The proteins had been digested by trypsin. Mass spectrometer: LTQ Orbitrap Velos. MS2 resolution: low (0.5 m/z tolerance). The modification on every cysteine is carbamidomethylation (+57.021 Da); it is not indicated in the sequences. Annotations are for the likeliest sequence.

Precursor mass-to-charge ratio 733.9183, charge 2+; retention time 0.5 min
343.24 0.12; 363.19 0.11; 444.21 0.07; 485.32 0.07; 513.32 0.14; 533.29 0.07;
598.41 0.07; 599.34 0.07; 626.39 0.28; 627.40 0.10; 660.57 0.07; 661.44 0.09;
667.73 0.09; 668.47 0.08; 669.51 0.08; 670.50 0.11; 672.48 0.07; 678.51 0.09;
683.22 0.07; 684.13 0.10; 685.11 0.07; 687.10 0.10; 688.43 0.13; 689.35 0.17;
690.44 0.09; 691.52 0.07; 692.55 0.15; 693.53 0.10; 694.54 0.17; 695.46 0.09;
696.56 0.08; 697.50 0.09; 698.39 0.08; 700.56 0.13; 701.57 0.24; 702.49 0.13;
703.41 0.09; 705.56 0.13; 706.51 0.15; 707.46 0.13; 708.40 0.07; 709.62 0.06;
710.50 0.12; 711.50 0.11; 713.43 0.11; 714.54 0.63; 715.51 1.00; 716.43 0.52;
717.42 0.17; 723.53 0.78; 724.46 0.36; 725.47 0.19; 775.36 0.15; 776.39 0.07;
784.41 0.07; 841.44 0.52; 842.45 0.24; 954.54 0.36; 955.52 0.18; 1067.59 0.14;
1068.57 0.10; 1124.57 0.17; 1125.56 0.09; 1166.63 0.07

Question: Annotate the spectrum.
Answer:
mz,ion
343.24,y3 +PVK
599.34,y5 +QQ
713.43,y6 +N
784.41,y7 +A
841.44,y8 +G
954.54,y9 +I
1067.59,y10 +I
1166.63,y11 +V
513.32,b5
626.39,b6 +I
1124.57,b11
485.32,a5
598.41,a6
627.40,b6 M+1
842.45,y8 M+1
955.52,y9 M+1
1068.57,y10 M+1
1125.56,b11 M+1

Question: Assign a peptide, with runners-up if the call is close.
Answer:
#1 KGDVIIGANQQPVK (prob. 99%)

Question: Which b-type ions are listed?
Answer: b5, b6 and b11.

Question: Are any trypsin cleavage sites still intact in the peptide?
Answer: 1 altogether: after K1.

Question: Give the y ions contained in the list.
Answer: y3, y5, y6, y7, y8, y9, y10 and y11.

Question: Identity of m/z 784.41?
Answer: The peak at m/z 784.41 is the ion y7, which here means the last 7 residues (ANQQPVK), charge 1+.